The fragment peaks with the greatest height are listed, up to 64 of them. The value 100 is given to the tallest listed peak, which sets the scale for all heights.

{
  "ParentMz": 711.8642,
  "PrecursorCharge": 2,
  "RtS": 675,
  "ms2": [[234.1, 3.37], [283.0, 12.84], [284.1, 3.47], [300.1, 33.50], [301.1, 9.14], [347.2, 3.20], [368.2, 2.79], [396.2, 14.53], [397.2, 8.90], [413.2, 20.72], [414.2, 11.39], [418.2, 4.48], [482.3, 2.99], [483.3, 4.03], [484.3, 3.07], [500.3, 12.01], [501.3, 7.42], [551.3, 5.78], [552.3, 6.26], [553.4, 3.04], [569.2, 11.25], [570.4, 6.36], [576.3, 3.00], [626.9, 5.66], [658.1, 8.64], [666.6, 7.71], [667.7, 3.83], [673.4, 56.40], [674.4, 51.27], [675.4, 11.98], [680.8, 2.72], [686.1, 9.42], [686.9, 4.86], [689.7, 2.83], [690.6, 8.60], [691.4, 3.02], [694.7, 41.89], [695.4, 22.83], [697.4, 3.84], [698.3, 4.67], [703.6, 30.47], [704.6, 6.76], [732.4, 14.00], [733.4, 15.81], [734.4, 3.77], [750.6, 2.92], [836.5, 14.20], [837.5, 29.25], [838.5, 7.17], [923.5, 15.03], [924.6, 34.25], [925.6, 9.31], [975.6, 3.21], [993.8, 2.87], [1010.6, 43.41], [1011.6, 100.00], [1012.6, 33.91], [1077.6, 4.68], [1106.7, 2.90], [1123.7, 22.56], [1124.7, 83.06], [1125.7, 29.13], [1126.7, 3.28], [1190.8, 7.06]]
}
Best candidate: (+57.02)-NQLSSYPSAALSK 0.45
Precursor neutral mass: 1421.714 Da
Annotated peaks: y2 (234.1), b2-NH3 (283.0), b2 (300.1), y3 (347.2), b3-NH3 (396.2), b3 (413.2), y4 (418.2), b4-H2O (482.3), b4-NH3 (483.3), b4 (500.3), b5-H2O (569.2), y6 (576.3), y7 (673.4), b6-H2O (732.4), b6-NH3 (733.4), b6-NH3 13C (734.4), y8 (836.5), y9 (923.5), y10 (1010.6), y11 (1123.7)

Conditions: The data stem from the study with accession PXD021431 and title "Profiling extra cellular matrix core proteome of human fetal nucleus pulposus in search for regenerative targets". The sample was obtained from Homo sapiens. The sample: material: nucleus pulposus tissue; extract: total protein (RIPA and 2% SDS), SDS-PAGE pre-fractionated. For digestion, trypsin was used. The measurements used LTQ Orbitrap Velos as the mass spectrometer and CID for fragmentation. Fragment masses are of low resolution, good to about 0.5 m/z.